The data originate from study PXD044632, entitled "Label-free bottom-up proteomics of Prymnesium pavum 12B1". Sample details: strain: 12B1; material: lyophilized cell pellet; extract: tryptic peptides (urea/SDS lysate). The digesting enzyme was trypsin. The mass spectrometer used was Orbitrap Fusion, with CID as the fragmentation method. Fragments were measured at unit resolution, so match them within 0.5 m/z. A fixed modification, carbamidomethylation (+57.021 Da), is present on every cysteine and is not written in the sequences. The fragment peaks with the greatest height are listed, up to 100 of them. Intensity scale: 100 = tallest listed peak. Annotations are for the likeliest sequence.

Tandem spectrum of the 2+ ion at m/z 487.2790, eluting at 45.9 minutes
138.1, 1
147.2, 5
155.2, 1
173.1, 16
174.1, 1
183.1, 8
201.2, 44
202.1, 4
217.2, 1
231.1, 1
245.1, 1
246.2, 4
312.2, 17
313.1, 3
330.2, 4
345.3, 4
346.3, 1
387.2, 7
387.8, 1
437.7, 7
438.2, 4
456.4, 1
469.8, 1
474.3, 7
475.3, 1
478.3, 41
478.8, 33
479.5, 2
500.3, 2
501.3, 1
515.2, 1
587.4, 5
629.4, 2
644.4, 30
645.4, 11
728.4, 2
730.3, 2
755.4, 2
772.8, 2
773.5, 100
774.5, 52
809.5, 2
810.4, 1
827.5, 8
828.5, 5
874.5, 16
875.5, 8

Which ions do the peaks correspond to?
147.2 is y1; 246.2 is y2; 345.3 is y3; 474.3 is y4; 587.4 is y5; 644.4 is y6; 773.5 is y7; 874.5 is y8; 437.7 is y8++; 201.2 is b2; 330.2 is b3; 387.2 is b4; 500.3 is b5; 629.4 is b6; 728.4 is b7; 827.5 is b8; 183.1 is b2-H2O; 312.2 is b3-H2O; 809.5 is b8-H2O; 173.1 is a2; 478.3 is precursor-H2O++; 475.3 is y4 isotope; 501.3 is b5 isotope; 645.4 is y6 isotope; 774.5 is y7 isotope; 810.4 is b8-H2O isotope; 828.5 is b8 isotope; 875.5 is y8 isotope

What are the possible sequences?
VTEGLEVVK, probability 99%

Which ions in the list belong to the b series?
b2, b3, b4, b5, b6, b7 and b8.

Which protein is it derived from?
Peptidyl-prolyl cis-trans isomerase (AB1Y20_016250, A0AB34IET4), residues 189 to 197.

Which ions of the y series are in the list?
y1, y2, y3, y4, y5, y6, y7 and y8.

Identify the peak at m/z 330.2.
The signal at m/z 330.2 corresponds to b3, namely the first 3 residues (VTE), charge 1+.